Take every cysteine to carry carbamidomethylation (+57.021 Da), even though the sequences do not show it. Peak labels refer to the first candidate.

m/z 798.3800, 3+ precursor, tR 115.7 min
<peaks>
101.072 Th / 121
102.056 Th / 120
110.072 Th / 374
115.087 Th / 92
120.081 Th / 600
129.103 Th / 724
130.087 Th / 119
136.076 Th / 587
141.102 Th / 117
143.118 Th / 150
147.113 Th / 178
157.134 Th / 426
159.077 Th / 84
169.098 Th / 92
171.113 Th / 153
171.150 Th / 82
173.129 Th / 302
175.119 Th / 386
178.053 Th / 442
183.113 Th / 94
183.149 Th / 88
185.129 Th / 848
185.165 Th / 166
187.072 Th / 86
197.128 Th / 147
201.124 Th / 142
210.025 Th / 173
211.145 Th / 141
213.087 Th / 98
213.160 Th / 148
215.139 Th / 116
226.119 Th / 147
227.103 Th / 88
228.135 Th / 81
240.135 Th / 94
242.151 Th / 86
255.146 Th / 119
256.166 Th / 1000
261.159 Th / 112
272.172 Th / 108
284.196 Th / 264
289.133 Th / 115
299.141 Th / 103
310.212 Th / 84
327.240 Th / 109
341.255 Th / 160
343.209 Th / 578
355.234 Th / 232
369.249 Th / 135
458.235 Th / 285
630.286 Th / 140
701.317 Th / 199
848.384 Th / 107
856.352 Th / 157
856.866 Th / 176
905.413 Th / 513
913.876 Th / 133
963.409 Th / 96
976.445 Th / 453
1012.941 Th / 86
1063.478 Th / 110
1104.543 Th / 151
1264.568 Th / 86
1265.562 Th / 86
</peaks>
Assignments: 175.12: y1; 272.17: y2; 343.21: y3; 458.24: y4; 630.29: y6; 701.32: y7; 848.38: y8; 905.41: y9; 976.45: y10; 1104.54: y11; 1264.57: y12; 856.35: y17++; 913.88: y18++; 963.41: y19++; 1012.94: y20++; 185.13: b2; 256.17: b3; 369.25: b4; 255.15: y2-NH3; 157.13: a2; 341.26: a4; 141.10: AP-CO internal; 159.08: DA-CO internal; 169.10: AP internal; 185.17: LV-CO internal; 187.07: DA internal; 213.16: LV internal; 284.20: ALV internal; 289.13: CK internal; 355.23: AALV internal; 120.08: immonium F; 1265.56: y12 isotope
Proposed sequence: IAALVVDN[+0.9840]GSGMCKAGFAGDDAPR
Reliability: confident, 99%
Also possible: nothing close
Mods: deamidation on N8
Precursor error: +1.3 ppm
Matched intensity: 59%
Species: Homo sapiens
Residues whose order the peaks leave open: I1-A2, N8-M12, G19-D20

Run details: Material from Homo sapiens was analysed. Spectra were acquired by HCD fragmentation.